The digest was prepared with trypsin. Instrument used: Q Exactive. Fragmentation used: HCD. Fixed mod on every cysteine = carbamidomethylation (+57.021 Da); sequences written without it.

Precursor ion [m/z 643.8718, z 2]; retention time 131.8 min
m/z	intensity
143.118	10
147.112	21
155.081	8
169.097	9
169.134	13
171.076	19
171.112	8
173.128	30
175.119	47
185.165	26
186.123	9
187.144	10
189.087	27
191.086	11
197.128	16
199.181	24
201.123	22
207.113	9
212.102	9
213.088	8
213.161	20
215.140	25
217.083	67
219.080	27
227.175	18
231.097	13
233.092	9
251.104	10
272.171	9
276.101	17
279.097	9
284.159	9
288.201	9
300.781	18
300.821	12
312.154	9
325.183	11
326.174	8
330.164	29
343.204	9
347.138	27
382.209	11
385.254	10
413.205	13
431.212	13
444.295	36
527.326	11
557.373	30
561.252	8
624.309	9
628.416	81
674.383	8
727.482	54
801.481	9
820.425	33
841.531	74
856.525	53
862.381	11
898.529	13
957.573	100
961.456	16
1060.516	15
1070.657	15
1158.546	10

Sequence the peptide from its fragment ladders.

Precursor record: m/z 643.8718 | charge 2+ | neutral mass 1285.729 Da.

y-ion ladder, read starting at the C-terminus, from H2O plus a proton (19.018):
y1 175.119: +156.101 = R
y2 288.201: +113.082 = L/I
y(n) 444.295: +156.094 = a gap that fits R, or G + V (order open)
y(n) 557.373: +113.078 = L/I
y(n) 628.416: +71.043 = A
y(n) 727.482: +99.066 = V
y(n) 856.525: +129.043 = E
y(n) 957.573: +101.048 = T
y(n) 1070.657: +113.084 = L/I
End of the y ladder to MH+: 216.08 = a gap that fits D + T, or E + S (order open)

b ions, from the N-terminus, starting at a proton (1.007):
b2 217.083: +216.076 = a gap that fits D + T, or E + S (order open)
b3 330.164: +113.081 = L/I
b4 431.212: +101.048 = T

Sequence with mass gaps: <216.076>LTEVAL<156.094>LR. Leu and Ile weigh the same, so both are written L.

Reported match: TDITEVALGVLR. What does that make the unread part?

TD accounts for the 216.076 gap (calc. 216.075).
GV accounts for the 156.094 gap (calc. 156.090).
Its calculated mass is 1285.724 Da, and the precursor gives 1285.729.

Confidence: 99%
Interpreted peaks: 143.118 internal VA-CO, 171.112 internal VA, 175.119 y1, 185.165 internal VL-CO, 187.144 internal IT-CO, 189.087 a2, 197.128 internal IT-H2O, 213.088 internal TE-H2O, 213.161 internal VL, 215.140 internal IT, 217.083 b2, 231.097 internal TE, 288.201 y2, 312.154 b3-H2O, 330.164 b3, 413.205 b4-H2O, 431.212 b4, 444.295 y4, 527.326 y10-NH3++, 557.373 y5, 628.416 y6, 727.482 y7, 856.525 y8, 957.573 y9, 1070.657 y10
Probable second peptide in the scan: M(+15.99)AGAVPVFIPLR, charge 2, m/z 643.87; its peaks: 219.080 b2, 276.101 b3, 347.138 b4, 385.254 y3, 841.531 y7